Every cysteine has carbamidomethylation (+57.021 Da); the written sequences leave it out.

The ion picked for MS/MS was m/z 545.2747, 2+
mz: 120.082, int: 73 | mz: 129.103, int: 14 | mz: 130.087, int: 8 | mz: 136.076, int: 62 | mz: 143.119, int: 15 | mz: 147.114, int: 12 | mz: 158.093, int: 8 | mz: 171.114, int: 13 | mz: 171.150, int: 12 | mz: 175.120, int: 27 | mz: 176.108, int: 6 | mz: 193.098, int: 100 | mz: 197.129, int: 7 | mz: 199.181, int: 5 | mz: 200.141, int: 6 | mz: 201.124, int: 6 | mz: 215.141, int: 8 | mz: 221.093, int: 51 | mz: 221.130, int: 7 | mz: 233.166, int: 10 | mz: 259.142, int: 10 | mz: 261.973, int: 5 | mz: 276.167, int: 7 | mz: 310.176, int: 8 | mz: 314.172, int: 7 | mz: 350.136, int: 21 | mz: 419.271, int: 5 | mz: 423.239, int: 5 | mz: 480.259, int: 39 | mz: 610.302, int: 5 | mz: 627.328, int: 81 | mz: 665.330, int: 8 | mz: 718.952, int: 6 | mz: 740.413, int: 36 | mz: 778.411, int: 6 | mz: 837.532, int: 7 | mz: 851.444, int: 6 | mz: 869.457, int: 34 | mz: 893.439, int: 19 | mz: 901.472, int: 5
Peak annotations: 120.082 = Imm-F, 136.076 = Imm-Y, 158.093 = y1-NH3, 175.120 = y1, 193.098 = a2, 221.093 = b2, 259.142 = y2-NH3, 276.167 = y2, 350.136 = b3, 423.239 = y3, 480.259 = y4, 610.302 = y5-NH3, 627.328 = y5, 740.413 = y6, 851.444 = y7-H2O, 869.457 = y7
Leading candidate: GYEIFGFTR
Confidence: 0.99
Modified residues: none
Chemical formula: C52H72N12O14
Mass error: +5.3 ppm
Explained intensity: 73%
Cleavages seen: 7 of 8
Precursor neutral mass: 1088.535 Da
Order not shown by the fragments: G1-Y2

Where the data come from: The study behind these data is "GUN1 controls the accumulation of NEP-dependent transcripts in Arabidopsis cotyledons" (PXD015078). The sample was obtained from Arabidopsis thaliana. Soluble proteins from ground 6 DAS seedlings in HEPES buffer, short SDS-PAGE, in-gel trypsin digestion; nanoLC on a 40 cm C18 column, 60 min gradient, Q Exactive HF DDA (top 30). Protein digestion was performed with trypsin.